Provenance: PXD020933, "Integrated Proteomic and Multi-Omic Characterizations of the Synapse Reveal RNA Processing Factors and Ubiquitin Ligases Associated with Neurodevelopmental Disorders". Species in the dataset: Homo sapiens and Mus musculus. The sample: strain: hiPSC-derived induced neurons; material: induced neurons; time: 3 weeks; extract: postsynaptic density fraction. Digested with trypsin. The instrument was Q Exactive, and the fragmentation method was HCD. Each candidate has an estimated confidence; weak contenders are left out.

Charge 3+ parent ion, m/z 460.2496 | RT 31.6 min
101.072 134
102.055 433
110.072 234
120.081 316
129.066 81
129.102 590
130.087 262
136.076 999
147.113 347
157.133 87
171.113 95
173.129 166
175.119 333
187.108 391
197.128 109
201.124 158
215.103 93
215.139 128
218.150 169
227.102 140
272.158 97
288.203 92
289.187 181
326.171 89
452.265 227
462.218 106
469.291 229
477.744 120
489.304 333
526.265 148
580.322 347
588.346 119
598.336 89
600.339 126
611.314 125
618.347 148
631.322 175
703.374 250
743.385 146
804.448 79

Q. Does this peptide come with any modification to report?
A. None to report.

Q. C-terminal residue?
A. Residue: lysine (K).

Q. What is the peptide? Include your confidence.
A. EIRAQYESLAAK (0.99)

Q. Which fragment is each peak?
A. [(101.072, "imm(Q)"), (102.055, "a1"), (129.102, "y1-H2O"), (130.087, "y1-NH3"), (136.076, "imm(Y)"), (147.113, "y1"), (201.124, "y2-NH3"), (215.139, "a2"), (218.150, "y2"), (272.158, "y3-NH3"), (289.187, "y3"), (452.265, "b4-H2O"), (469.291, "internal-IRAQ"), (489.304, "y5"), (580.322, "b5-H2O"), (598.336, "b5"), (600.339, "y6-H2O"), (618.347, "y6"), (743.385, "b6-H2O")]